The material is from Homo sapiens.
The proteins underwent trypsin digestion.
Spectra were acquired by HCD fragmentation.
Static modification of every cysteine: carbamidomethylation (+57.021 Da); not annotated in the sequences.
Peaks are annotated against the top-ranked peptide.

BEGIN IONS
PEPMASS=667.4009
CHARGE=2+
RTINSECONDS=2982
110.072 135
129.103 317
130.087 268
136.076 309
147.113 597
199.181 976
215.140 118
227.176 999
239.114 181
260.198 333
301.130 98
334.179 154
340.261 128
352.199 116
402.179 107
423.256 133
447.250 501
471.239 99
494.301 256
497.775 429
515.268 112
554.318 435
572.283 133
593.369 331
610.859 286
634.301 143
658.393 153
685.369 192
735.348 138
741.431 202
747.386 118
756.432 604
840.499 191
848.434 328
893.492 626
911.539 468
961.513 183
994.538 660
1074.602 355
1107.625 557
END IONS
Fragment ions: 110.072 imm. H | 129.103 y1-H2O | 130.087 y1-NH3 | 136.076 imm. Y | 147.113 y1 | 199.181 a2 | 215.140 int LT | 227.176 b2 | 239.114 int TH | 260.198 y2 | 301.130 int HY | 334.179 int YVA | 340.261 b3 | 352.199 int LTH | 402.179 int THY | 447.250 y7++ | 471.239 int HYVA | 494.301 y4 | 497.775 y8++ | 554.318 y9++ | 593.369 y5 | 610.859 y10++ | 658.393 precursor-H2O++ | 741.431 b6 | 756.432 y6 | 840.499 b7 | 893.492 y7 | 911.539 b8 | 994.538 y8 | 1074.602 b9 | 1107.625 y9
Top candidate: LLLTHYVAYLK
Confidence: 0.99
Other possibilities: nothing close
Calculated mass: 1332.7806 Da; Mass error: +5.0 ppm; From protein: 17-beta-hydroxysteroid dehydrogenase type 3 (HSD17B3, P37058); Protein positions: 294-304; Taxon: Homo sapiens; Order taken from the database: none